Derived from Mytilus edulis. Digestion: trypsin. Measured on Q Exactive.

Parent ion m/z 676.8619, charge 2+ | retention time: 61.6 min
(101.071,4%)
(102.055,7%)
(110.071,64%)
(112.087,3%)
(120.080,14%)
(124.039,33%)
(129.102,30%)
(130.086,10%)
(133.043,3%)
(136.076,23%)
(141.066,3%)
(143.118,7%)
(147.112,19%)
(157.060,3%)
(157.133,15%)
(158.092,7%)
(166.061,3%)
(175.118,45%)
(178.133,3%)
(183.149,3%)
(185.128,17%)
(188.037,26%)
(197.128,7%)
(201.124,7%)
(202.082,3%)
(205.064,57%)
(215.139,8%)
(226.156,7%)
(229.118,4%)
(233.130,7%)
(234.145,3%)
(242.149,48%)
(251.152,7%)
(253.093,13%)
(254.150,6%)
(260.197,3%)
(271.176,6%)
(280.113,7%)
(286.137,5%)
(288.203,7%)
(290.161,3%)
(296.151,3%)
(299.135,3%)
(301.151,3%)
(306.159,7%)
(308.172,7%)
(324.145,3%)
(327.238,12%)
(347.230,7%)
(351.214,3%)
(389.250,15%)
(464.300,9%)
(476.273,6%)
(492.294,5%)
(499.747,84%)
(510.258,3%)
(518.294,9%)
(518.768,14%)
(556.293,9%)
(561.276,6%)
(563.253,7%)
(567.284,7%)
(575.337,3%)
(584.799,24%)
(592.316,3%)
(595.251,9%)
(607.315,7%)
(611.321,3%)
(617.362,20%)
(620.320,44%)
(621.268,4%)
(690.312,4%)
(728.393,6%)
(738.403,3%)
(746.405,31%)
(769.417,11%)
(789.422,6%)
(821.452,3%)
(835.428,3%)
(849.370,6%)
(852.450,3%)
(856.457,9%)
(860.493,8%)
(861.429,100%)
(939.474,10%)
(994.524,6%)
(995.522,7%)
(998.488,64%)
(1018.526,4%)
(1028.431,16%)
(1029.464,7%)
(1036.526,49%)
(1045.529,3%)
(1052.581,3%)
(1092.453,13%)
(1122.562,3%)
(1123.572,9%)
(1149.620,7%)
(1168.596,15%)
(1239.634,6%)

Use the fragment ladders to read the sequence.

Precursor record: m/z 676.8619 | charge 2+ | neutral mass 1351.709 Da.

y ladder from the C-terminus, baseline water + proton = 19.018:
y1 175.118: +156.100 = R
y2 288.203: +113.085 = L/I
y3 389.250: +101.047 = T
y4 518.294: +129.044 = E
y5 617.362: +99.068 = V
y6 746.405: +129.043 = E
y7 861.429: +115.024 = D
y8 998.488: +137.059 = H
y10 1168.596: +170.108 = a gap that fits A + V, or G + L/I (order open)
y11 1239.634: +71.038 = A
Final y -> MH+: 113.08 = L/I

b ions in order from the N-terminus, measured from a proton (1.007):
b2 185.128: +184.121 = a gap that fits A + L/I (order open)
b3 242.149: +57.021 = G
b5 492.294: +250.145 = a gap that fits H + L/I (order open)
b6 607.315: +115.021 = D
b8 835.428: +228.113 = a gap that fits D + L/I, or E + V, or M + P (order open)

From b 242.149, y 998.488 and the neutral mass: 113.09 = L/I

Match = IAGLHDEVETIR, mass (calc.) = 1351.710 Da. Note that the steps do not separate L from I.

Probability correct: 99%
Ion assignments: 102.055 -> imm(E) | 110.071 -> imm(H) | 112.087 -> imm(R-NH3) | 157.133 -> a2 | 158.092 -> y1-NH3 | 175.118 -> y1 | 185.128 -> b2 | 197.128 -> internal TI-H2O | 201.124 -> internal EV-CO | 215.139 -> internal TI | 229.118 -> internal EV | 242.149 -> b3 | 251.152 -> internal LH | 253.093 -> internal HD | 271.176 -> y2-NH3 | 288.203 -> y2 | 308.172 -> internal GLH | 389.250 -> y3 | 464.300 -> a5 | 492.294 -> b5 | 499.747 -> y8²⁺ | 518.294 -> y4 | 556.293 -> y9²⁺ | 584.799 -> y10²⁺ | 607.315 -> b6 | 611.321 -> y11-H2O²⁺ | 617.362 -> y5 | 620.320 -> y11²⁺ | 728.393 -> y6-H2O | 746.405 -> y6 | 835.428 -> b8 | 861.429 -> y7 | 998.488 -> y8 | 1168.596 -> y10 | 1239.634 -> y11